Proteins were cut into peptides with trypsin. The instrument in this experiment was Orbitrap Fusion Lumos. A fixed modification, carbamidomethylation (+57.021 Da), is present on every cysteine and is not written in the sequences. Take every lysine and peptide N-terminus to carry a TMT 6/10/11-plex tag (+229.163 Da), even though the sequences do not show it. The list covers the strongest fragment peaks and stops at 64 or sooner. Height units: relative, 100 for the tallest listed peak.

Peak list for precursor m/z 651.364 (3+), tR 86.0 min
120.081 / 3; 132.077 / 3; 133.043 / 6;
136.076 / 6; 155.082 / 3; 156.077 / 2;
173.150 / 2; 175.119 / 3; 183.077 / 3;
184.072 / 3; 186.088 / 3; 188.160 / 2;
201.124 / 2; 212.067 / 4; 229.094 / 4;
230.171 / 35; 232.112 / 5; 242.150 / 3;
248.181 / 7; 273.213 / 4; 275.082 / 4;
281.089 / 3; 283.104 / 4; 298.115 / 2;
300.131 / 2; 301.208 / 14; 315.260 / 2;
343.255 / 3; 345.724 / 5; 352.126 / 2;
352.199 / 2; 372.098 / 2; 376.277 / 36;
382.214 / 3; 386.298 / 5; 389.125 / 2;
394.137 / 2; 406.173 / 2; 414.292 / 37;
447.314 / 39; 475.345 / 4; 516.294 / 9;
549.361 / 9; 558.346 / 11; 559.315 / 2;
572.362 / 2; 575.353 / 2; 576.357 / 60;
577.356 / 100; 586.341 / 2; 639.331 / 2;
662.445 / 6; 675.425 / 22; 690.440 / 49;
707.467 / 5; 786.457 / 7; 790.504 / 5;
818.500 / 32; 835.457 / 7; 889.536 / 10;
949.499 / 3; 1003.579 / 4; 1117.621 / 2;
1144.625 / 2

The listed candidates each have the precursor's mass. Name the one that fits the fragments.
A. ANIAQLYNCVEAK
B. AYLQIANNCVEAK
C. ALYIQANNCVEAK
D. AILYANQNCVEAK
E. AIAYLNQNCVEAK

C fits best. Ion matches (b and y): 9 for A, 12 for B, 14 for C, 11 for D and 10 for E.

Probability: 99%
Explained peaks:
| m/z | ion |
|---|---|
| 133.043 | immonium C(cam) |
| 136.076 | immonium Y |
| 186.088 | AN internal |
| 229.094 | NN internal |
| 230.171 | tag ion |
| 242.150 | IQ internal |
| 273.213 | a1 |
| 275.082 | NC internal |
| 300.131 | ANN internal |
| 301.208 | b1 |
| 376.277 | y1 |
| 386.298 | a2 |
| 389.125 | NNC internal |
| 414.292 | b2 |
| 447.314 | y2 |
| 549.361 | a3 |
| 558.346 | y3-H2O |
| 576.357 | y3 |
| 577.356 | b3 |
| 662.445 | a4 |
| 675.425 | y4 |
| 690.440 | b4 |
| 790.504 | a5 |
| 818.500 | b5 |
| 835.457 | y5 |
| 889.536 | b6 |
| 949.499 | y6 |
| 1003.579 | b7 |
| 1117.621 | b8 |